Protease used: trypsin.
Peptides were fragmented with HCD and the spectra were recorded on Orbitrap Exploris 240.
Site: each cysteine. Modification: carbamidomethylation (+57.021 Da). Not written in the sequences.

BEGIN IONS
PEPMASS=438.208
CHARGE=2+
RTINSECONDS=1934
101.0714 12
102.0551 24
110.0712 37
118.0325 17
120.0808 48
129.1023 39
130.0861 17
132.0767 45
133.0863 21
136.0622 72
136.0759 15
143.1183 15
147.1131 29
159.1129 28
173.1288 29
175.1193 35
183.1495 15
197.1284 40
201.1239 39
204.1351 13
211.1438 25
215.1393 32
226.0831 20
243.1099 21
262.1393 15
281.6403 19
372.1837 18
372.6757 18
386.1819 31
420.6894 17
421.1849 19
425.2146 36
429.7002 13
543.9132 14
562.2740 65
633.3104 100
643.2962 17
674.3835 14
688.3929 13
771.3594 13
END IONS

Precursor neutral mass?
The m/z less the proton mass (1.00728), all multiplied by 2, is 874.401 Da.

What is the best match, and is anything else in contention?
1. NQAHSYR (90%)

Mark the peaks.
633.31 = y5, 562.27 = y4, 110.07 = imm(H), 425.21 = y3, 175.12 = y1, 243.11 = b2, 226.08 = b2-NH3, 281.64 = y4 2+, 372.18 = y6-H2O 2+, 372.68 = y6-NH3 2+, 136.08 = imm(Y), 429.70 = parent-NH3 2+, 101.07 = imm(Q)